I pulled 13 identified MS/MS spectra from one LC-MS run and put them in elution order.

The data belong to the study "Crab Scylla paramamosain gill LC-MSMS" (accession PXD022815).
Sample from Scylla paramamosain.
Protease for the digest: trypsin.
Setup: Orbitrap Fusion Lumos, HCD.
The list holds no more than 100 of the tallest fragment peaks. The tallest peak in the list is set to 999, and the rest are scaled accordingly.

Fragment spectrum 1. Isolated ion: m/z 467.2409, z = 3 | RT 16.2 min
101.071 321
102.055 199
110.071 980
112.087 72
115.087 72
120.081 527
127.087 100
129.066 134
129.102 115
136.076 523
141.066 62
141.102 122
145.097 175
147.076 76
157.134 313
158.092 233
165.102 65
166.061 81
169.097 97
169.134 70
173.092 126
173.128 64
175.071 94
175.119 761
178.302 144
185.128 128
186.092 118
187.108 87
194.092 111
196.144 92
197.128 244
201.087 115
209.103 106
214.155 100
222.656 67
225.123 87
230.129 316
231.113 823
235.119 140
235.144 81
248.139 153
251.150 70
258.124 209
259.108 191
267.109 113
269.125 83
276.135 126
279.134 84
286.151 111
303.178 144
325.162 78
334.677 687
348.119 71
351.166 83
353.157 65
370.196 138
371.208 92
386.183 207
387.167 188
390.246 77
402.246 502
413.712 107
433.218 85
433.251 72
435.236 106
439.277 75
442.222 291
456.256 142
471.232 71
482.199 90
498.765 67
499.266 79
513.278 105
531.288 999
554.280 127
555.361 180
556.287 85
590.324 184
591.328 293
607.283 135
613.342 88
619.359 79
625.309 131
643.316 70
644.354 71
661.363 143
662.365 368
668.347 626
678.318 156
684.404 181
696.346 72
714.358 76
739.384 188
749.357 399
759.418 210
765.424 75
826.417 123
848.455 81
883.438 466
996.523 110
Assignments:
175.119,y1 +R
303.178,y2 +Q
402.246,y3 +V
531.288,y4 +E
668.347,y5 +H
334.677,y5++
739.384,y6 +A
370.196,y6++
826.417,y7 +S
413.712,y7++
883.438,y8 +G
442.222,y8++
996.523,y9 +L
498.765,y9++
276.135,b2 +QF
158.092,y1-NH3
286.151,y2-NH3
513.278,y4-H2O
433.218,y8-H2O++
554.280,y10-NH3++
258.124,b2-H2O
259.108,b2-NH3
386.183,b3-H2O
387.167,b3-NH3
499.266,b4-H2O
556.287,b5-H2O
643.316,b6-H2O
714.358,b7-H2O
101.071,a1
248.139,a2
209.103,internal-AH
267.109,internal-HE
353.157,internal-GSAH
102.055,immonium E
110.071,immonium H
112.087,immonium R-NH3
120.081,immonium F
Assignment: QFQLGSAHEVQR
Confidence in the match: near certain
Other contenders: none in contention
Mods: none | Protein's organism: Scylla paramamosain | Order taken from the database: Q1-F2

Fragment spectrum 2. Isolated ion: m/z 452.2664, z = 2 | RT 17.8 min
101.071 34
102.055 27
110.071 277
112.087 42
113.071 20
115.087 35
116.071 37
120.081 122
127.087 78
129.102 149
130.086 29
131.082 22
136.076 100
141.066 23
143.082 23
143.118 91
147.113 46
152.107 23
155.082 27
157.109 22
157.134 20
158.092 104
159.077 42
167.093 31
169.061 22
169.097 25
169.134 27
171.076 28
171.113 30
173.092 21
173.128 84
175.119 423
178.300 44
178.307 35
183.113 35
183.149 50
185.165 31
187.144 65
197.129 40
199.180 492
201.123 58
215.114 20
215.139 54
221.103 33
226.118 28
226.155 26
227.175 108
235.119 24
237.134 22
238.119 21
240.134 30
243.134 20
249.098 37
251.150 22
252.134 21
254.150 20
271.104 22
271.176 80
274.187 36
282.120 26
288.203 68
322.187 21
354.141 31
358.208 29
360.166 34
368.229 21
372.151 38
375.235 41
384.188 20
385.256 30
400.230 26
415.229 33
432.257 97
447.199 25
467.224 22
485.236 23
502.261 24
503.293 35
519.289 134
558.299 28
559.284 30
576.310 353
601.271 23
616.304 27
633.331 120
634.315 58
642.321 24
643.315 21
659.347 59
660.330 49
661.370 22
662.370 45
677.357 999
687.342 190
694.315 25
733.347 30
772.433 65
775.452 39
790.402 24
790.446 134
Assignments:
175.119,y1 +R
288.203,y2 +L
375.235,y3 +S
432.257,y4 +G
519.289,y5 +S
576.310,y6 +G
677.357,y7 +T
790.446,y8 +L
227.175,b2 +LL
157.109,y1-H2O
158.092,y1-NH3
271.176,y2-NH3
358.208,y3-NH3
415.229,y4-NH3
502.261,y5-NH3
558.299,y6-H2O
559.284,y6-NH3
659.347,y7-H2O
660.330,y7-NH3
772.433,y8-H2O
199.180,a2
131.082,internal-TG-CO
141.066,internal-TG-H2O
159.077,internal-TG
173.128,internal-SL-CO
183.113,internal-SL-H2O
187.144,internal-LT-CO
197.129,internal-LT-H2O
201.123,internal-SL
215.139,internal-LT
112.087,immonium R-NH3
Assignment: LLTGSGSLR
Confidence in the match: near certain
Other contenders: none in contention
Mods: none | Protein's organism: Scylla paramamosain | Order taken from the database: none

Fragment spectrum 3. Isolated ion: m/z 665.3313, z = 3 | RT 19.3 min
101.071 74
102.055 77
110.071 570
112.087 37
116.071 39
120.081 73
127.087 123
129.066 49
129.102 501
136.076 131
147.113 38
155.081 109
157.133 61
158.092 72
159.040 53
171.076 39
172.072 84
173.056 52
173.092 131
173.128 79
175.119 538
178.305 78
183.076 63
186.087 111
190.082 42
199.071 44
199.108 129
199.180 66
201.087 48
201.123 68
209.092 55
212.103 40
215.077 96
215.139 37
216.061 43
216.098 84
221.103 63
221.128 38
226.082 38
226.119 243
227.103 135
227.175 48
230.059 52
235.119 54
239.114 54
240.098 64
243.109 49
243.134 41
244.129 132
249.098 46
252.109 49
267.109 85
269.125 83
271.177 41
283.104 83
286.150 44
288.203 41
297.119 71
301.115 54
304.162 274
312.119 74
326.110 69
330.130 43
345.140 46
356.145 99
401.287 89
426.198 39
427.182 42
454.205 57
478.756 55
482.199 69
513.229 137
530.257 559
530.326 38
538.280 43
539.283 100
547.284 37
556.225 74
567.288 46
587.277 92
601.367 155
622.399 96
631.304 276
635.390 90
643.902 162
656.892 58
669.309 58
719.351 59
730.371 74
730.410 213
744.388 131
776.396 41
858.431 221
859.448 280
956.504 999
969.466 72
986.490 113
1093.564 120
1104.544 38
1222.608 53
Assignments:
175.119,y1 +R
288.203,y2 +I
401.287,y3 +L
530.326,y4 +E
601.367,y5 +A
730.410,y6 +E
859.448,y7 +E
956.504,y8 +P
478.756,y8++
1093.564,y9 +H
547.284,y9++
1222.608,y10 +E
719.351,y12++ +SQ
201.087,b2 +EA
158.092,y1-NH3
271.177,y2-NH3
538.280,y9-H2O++
183.076,b2-H2O
426.198,b4-H2O
427.182,b4-NH3
539.283,b5-H2O
102.055,a1
173.092,a2
312.119,internal-EEA-H2O
330.130,internal-EEA
345.140,internal-SQE
356.145,internal-PEE
482.199,internal-SQEH
556.225,internal-PEEAE
669.309,internal-PEEAEL
101.071,immonium Q
110.071,immonium H
112.087,immonium R-NH3
Assignment: EADKISQEHPEEAELIR
Confidence in the match: near certain
Other contenders: none in contention
Mods: none | Protein's organism: Scylla paramamosain | Order taken from the database: E1-A2, D3-I5, S6-Q7

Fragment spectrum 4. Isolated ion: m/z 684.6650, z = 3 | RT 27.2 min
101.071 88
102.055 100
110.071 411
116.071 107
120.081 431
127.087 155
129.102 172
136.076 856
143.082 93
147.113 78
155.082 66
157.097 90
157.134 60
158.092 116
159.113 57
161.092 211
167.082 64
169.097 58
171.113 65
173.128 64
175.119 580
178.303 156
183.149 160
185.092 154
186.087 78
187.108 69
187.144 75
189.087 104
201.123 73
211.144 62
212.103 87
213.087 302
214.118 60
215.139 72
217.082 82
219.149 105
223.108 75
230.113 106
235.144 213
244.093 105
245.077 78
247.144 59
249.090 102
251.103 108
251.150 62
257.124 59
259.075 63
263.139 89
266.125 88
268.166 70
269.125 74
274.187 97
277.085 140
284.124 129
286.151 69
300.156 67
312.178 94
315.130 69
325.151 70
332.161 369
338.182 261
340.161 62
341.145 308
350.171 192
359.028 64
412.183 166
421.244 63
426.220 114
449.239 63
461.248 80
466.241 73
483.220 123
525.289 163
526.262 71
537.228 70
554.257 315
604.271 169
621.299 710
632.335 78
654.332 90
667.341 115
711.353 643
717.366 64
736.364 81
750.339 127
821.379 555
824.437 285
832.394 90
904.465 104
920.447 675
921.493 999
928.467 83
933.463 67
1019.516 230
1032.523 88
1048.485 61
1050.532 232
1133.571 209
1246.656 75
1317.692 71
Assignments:
175.119,y1 +R
312.178,y2 +H
426.220,y3 +N
525.289,y4 +V
654.332,y5 +E
711.353,y6 +G
824.437,y7 +L
921.493,y8 +P
461.248,y8++
1050.532,y9 +E
189.087,b2 +TS
158.092,y1-NH3
904.465,y8-NH3
1032.523,y9-H2O
1133.571,y10-CH4SO
1246.656,y11-CH4SO
1317.692,y12-CH4SO
161.092,a2
214.118,internal-AAA
268.166,internal-PLG
300.156,internal-LGE
315.130,internal-DQA
341.145,internal-PDQ
412.183,internal-PDQA
483.220,internal-PDQAA
554.257,internal-PDQAAA
101.071,immonium Q
102.055,immonium E
110.071,immonium H
Assignment: TSPDQAAAIM[+15.9949]EPLGEVNHR
Confidence in the match: near certain
Other contenders: none in contention
Mods: oxidation on M10 | Protein's organism: Scylla paramamosain | Order taken from the database: T1-S2, P3-M10

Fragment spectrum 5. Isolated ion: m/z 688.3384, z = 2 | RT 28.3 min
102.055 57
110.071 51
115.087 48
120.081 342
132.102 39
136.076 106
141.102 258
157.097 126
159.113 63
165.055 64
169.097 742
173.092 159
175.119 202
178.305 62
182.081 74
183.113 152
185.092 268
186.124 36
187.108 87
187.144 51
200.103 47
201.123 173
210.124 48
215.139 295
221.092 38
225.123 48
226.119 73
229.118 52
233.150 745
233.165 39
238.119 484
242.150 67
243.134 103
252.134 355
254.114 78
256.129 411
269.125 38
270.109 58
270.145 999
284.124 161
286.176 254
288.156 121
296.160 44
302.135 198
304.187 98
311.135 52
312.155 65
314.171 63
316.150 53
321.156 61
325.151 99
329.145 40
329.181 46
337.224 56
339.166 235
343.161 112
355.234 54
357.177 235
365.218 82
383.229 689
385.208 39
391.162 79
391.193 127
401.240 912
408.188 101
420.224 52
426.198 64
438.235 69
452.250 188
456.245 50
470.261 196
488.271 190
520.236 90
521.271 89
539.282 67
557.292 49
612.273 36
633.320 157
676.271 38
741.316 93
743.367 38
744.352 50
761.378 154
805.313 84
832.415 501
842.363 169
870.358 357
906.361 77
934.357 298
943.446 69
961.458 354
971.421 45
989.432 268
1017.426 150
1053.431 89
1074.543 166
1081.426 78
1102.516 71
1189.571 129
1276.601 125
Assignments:
175.119,y1 +R
391.193,y3 +SE
520.236,y4 +E
633.320,y5 +L
761.378,y6 +Q
832.415,y7 +A
961.458,y8 +E
1074.543,y9 +L
1189.571,y10 +D
1276.601,y11 +S
187.108,b2 +VS
302.135,b3 +D
744.352,y6-NH3
943.446,y8-H2O
169.097,b2-H2O
284.124,b3-H2O
159.113,a2
296.160,internal-LEA-H2O
311.135,internal-EAQ-H2O
314.171,internal-LEA
316.150,internal-SDL
329.145,internal-EAQ
102.055,immonium E
Assignment: VSDLEAQLESER
Confidence in the match: near certain
Other contenders: none in contention
Mods: none | Protein's organism: Scylla paramamosain | Order taken from the database: S10-E11

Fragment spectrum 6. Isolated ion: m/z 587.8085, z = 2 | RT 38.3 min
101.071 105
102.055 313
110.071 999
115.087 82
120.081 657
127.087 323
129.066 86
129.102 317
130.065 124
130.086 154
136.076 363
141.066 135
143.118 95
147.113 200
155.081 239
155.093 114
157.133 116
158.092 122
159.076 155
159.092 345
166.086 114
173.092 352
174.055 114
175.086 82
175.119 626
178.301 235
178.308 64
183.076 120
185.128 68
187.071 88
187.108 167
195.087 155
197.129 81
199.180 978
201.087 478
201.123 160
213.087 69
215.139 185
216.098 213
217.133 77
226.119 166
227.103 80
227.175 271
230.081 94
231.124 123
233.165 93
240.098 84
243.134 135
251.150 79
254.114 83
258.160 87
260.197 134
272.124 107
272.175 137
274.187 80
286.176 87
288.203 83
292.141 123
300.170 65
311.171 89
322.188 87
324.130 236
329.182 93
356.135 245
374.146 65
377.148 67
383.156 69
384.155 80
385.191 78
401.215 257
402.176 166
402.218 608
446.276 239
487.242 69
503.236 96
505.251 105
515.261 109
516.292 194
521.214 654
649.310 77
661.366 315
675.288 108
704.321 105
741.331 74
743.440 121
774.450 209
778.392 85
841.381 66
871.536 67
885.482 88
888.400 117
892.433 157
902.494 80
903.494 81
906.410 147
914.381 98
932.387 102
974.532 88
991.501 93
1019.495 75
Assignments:
147.113,y1 +K
260.197,y2 +I
446.276,y3 +W
661.366,y5 +SQ
774.450,y6 +L
903.494,y7 +E
974.532,y8 +A
201.087,b2 +EA
272.124,b3 +A
129.102,y1-H2O
130.086,y1-NH3
885.482,y7-H2O
183.076,b2-H2O
254.114,b3-H2O
383.156,b4-H2O
102.055,a1
173.092,a2
101.071,immonium Q
159.092,immonium W
Assignment: EAAELSQWIK
Confidence in the match: near certain
Other contenders: none in contention
Mods: none | Protein's organism: Scylla paramamosain | Order taken from the database: E1-A2, S6-Q7

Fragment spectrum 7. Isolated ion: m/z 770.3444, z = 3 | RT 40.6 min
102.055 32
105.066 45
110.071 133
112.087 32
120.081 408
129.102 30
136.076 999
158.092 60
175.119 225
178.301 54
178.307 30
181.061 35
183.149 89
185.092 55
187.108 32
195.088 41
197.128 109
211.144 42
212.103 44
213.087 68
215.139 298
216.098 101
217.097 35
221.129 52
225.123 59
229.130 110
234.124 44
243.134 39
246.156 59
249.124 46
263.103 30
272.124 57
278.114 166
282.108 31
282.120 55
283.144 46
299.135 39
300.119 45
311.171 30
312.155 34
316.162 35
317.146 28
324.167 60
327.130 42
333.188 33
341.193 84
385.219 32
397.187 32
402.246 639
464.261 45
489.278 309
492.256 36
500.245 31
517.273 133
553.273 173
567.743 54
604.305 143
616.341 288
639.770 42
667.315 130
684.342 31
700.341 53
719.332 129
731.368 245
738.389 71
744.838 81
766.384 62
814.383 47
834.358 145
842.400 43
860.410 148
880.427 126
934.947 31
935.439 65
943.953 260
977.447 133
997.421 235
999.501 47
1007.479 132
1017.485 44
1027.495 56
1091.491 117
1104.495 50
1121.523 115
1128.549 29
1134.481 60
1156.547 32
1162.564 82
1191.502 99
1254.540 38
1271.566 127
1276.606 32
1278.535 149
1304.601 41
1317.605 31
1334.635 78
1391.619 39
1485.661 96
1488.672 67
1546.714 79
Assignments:
175.119,y1 +R
246.156,y2 +A
333.188,y3 +S
489.278,y5 +GV
604.305,y6 +D
719.332,y7 +D
834.358,y8 +D
997.421,y9 +Y
1134.481,y10 +H
567.743,y10++
1191.502,y11 +G
1278.535,y12 +S
639.770,y12++
1391.619,y13 +L
1488.672,y14 +P
744.838,y14++
243.134,b2 +EL
158.092,y1-NH3
229.130,y2-NH3
316.162,y3-NH3
225.123,b2-H2O
312.155,b3-H2O
102.055,a1
215.139,a2
183.149,internal-PL-CO
185.092,internal-DP-CO
187.108,internal-VS
195.088,internal-GH
211.144,internal-PL
213.087,internal-DP
216.098,internal-SQ
221.129,internal-TF-CO
249.124,internal-TF
263.103,internal-FD
272.124,internal-DGV
282.120,internal-SGH
299.135,internal-SQT-H2O
317.146,internal-SQT
492.256,internal-PLSGH
110.071,immonium H
112.087,immonium R-NH3
120.081,immonium F
136.076,immonium Y
Assignment: ELSQTFDPLSGHYDDDGVSAR
Confidence in the match: very likely
Other contenders: none in contention
Mods: none | Protein's organism: Scylla paramamosain | Order taken from the database: E1-L2, S3-D7, G17-V18

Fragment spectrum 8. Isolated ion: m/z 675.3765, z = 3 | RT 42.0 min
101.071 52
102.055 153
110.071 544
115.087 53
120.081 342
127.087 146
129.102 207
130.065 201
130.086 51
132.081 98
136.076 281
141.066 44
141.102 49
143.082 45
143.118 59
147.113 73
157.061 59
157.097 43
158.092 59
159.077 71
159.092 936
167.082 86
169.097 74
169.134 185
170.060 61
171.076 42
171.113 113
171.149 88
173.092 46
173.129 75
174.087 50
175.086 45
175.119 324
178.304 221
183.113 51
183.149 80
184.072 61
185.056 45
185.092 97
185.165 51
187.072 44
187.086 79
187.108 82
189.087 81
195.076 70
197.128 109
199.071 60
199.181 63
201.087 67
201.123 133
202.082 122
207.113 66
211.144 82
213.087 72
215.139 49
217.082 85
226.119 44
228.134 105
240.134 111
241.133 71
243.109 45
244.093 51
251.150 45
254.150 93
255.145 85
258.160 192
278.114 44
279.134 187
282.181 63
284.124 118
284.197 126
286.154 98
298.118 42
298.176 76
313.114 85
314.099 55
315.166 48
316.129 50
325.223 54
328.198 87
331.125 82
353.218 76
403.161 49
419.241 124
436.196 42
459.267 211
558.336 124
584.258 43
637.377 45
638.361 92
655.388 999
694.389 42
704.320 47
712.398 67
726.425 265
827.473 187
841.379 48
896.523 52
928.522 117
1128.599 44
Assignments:
175.119,y1 +R
459.267,y4 +GVQ
558.336,y5 +V
655.388,y6 +P
328.198,y6++
726.425,y7 +A
827.473,y8 +T
928.522,y9 +T
1128.599,y11 +AE
171.113,b2 +IG
284.197,b3 +L
712.398,b7
896.523,b9 +IA
158.092,y1-NH3
286.154,y2-NH3
638.361,y6-NH3
694.389,b7-H2O
143.118,a2
254.150,internal-PVG
315.166,internal-NSI
353.218,internal-PVGV
101.071,immonium Q
102.055,immonium E
Assignment: IGLVQNSIAAETTAPVGVQR
Confidence in the match: near certain
Other contenders: none in contention
Mods: none | Protein's organism: Scylla paramamosain | Order taken from the database: I1-G2, V4-S7, I8-A9, A10-E11, G17-Q19

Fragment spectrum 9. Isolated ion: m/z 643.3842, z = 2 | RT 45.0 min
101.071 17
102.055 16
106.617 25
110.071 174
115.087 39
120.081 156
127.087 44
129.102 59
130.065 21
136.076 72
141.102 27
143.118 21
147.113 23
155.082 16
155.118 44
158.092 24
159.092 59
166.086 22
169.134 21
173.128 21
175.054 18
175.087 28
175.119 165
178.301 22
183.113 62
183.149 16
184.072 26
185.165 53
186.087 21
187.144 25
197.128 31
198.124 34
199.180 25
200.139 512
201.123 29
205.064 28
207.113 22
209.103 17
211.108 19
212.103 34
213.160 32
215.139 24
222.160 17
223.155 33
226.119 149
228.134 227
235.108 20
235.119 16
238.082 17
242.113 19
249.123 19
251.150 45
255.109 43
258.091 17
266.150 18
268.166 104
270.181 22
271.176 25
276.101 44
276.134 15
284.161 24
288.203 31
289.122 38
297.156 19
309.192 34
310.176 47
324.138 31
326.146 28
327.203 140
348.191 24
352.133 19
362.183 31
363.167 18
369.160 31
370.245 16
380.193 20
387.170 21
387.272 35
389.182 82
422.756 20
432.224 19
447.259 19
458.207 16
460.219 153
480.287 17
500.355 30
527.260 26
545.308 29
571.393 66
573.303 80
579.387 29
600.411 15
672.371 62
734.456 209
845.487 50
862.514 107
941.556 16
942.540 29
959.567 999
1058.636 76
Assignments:
175.119,y1 +R
288.203,y2 +I
387.272,y3 +V
500.355,y4 +I
571.393,y5 +A
734.456,y6 +Y
862.514,y7 +Q
959.567,y8 +P
480.287,y8++
1058.636,y9 +V
228.134,b2 +NL
327.203,b3 +V
158.092,y1-NH3
271.176,y2-NH3
370.245,y3-NH3
845.487,y7-NH3
942.540,y8-NH3
211.108,b2-NH3
309.192,b3-H2O
310.176,b3-NH3
200.139,a2
169.134,internal-VP-CO
185.165,internal-LV-CO
197.128,internal-VP
198.124,internal-PQ-CO
207.113,internal-YA-CO
213.160,internal-LV
226.119,internal-PQ
235.108,internal-YA
348.191,internal-YAI
363.167,internal-QYA
389.182,internal-PQY
447.259,internal-YAIV
460.219,internal-PQYA
573.303,internal-PQYAI
672.371,internal-PQYAIV
101.071,immonium Q
136.076,immonium Y
Assignment: NLVPQYAIVIR
Confidence in the match: near certain
Other contenders: none in contention
Mods: none | Protein's organism: Scylla paramamosain | Order taken from the database: N1-L2

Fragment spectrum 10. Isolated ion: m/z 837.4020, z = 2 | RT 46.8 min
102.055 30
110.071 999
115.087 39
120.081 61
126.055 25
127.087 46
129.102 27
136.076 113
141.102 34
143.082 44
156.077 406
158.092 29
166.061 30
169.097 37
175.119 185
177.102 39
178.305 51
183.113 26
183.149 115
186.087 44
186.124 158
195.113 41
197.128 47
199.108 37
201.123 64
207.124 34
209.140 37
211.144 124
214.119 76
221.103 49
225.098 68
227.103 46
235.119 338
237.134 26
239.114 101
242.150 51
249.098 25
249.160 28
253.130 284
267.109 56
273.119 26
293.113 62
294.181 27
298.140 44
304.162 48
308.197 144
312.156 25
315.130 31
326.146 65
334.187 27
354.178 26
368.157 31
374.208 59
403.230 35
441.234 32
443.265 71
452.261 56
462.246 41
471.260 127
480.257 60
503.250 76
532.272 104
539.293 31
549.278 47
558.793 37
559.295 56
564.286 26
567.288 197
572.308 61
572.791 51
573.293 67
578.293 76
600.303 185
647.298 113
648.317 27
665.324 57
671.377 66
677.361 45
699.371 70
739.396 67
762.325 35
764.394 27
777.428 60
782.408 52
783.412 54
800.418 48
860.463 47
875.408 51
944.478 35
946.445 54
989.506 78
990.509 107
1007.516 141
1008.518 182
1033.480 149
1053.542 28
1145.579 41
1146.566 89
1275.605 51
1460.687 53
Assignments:
175.119,y1 +R
403.230,y3 +LD
532.272,y4 +E
647.298,y5 +D
762.325,y6 +D
875.408,y7 +L
946.445,y8 +A
1033.480,y9 +S
1146.566,y10 +L
1275.605,y11 +E
1460.687,y13 +GQ
214.119,b2 +NV
158.092,y1-NH3
273.119,y2-NH3
253.130,b3-H2O
186.124,a2
102.055,immonium E
Assignment: NVGQELSALDDELDR
Confidence in the match: near certain
Other contenders: none in contention
Mods: none | Protein's organism: Scylla paramamosain | Order taken from the database: N1-V2, G3-Q4, L13-D14

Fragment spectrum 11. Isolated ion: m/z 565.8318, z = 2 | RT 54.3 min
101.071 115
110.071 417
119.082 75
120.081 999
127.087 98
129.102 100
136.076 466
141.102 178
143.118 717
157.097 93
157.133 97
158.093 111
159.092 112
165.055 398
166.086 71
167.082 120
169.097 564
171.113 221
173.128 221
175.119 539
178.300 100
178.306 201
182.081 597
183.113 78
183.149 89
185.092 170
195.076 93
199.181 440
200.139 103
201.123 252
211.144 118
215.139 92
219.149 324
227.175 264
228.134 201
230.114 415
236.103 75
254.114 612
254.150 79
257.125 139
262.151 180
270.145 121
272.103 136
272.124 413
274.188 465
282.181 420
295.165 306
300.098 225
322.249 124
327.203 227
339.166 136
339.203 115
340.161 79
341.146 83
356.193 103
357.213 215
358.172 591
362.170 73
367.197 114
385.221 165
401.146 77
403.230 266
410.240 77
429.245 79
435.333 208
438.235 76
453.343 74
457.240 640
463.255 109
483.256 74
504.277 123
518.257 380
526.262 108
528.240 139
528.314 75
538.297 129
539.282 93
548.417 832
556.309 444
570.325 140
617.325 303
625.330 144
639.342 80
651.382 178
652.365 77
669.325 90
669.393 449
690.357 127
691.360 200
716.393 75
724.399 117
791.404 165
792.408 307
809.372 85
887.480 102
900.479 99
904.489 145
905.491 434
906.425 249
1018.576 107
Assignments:
175.119,y1 +R
262.151,y2 +S
504.277,y4 +LE
690.357,y5 +W
791.404,y6 +T
904.489,y7 +L
227.175,b2 +LL
158.093,y1-NH3
322.249,b3-H2O
199.181,a2
159.092,immonium W
Assignment: LLLTWLESR
Confidence in the match: very likely
Other contenders: none in contention
Mods: none | Protein's organism: Scylla paramamosain | Order taken from the database: L6-E7

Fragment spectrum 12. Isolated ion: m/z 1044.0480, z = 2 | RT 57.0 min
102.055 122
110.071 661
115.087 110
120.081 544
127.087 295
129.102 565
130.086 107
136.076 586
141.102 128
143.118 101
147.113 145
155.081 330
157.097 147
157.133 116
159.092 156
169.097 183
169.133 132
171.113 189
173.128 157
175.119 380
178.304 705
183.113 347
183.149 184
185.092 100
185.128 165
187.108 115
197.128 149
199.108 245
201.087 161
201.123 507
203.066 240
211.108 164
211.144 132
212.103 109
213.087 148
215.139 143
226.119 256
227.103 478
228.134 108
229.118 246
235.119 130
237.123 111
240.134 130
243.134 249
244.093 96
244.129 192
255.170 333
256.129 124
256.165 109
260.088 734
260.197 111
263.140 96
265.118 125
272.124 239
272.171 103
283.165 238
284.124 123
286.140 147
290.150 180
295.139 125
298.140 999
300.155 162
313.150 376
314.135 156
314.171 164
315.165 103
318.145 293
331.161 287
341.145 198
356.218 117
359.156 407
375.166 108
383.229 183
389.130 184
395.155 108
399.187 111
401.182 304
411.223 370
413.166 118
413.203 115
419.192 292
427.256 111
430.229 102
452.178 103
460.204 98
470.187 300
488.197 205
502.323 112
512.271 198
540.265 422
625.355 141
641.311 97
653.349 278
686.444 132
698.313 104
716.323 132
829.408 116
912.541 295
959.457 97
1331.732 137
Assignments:
147.113,y1 +K
260.197,y2 +L
502.323,y4 +EL
686.444,y6 +AL
912.541,y8 +PE
229.118,b2 +EV
488.197,b5 +SDG
129.102,y1-H2O
130.086,y1-NH3
211.108,b2-H2O
298.140,b3-H2O
413.166,b4-H2O
470.187,b5-H2O
102.055,a1
201.123,a2
460.204,a5
136.076,immonium Y
Assignment: EVSDGVVAPGYTPEALELLK
Confidence in the match: very likely
Other contenders: none in contention
Mods: none | Protein's organism: Scylla paramamosain | Order taken from the database: E1-V2, S3-G5, V6-T12, P13-E14, A15-L16, E17-L18

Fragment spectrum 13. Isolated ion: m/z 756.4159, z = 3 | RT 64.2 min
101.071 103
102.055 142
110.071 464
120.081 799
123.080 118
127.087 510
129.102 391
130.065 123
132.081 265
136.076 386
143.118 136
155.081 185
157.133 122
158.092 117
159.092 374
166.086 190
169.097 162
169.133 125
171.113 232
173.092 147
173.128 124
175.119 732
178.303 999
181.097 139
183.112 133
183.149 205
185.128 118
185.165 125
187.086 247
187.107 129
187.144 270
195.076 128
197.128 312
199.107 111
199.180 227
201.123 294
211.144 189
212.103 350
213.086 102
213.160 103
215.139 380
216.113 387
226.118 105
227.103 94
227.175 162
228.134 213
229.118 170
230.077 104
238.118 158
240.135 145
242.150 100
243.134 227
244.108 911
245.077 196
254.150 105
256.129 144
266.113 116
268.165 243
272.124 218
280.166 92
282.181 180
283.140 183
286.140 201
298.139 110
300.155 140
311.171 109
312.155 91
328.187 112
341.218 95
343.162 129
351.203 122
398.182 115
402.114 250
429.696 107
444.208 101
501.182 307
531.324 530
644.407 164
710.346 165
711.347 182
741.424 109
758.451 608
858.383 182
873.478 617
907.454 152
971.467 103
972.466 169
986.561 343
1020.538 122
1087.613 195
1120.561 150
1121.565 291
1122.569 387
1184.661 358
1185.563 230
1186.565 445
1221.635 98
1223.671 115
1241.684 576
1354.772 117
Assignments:
175.119,y1 +R
531.324,y5
644.407,y6 +L
758.451,y7 +N
873.478,y8 +D
986.561,y9 +L
1087.613,y10 +T
1184.661,y11 +P
1241.684,y12 +G
1354.772,y13 +L
244.108,b2 +GW
158.092,y1-NH3
741.424,y7-NH3
1223.671,y12-H2O
216.113,a2
228.134,internal-AVG
238.118,internal-GPT-H2O
256.129,internal-GPT
268.165,internal-LGP
272.124,internal-VGD
286.140,internal-GDL
343.162,internal-LDN
444.208,internal-TLDN
159.092,immonium W
Assignment: GWITAVGDLLGPTLDNLGSLVR
Confidence in the match: near certain
Other contenders: none in contention
Mods: none | Protein's organism: Scylla paramamosain | Order taken from the database: G1-W2, I3-L9, G18-V21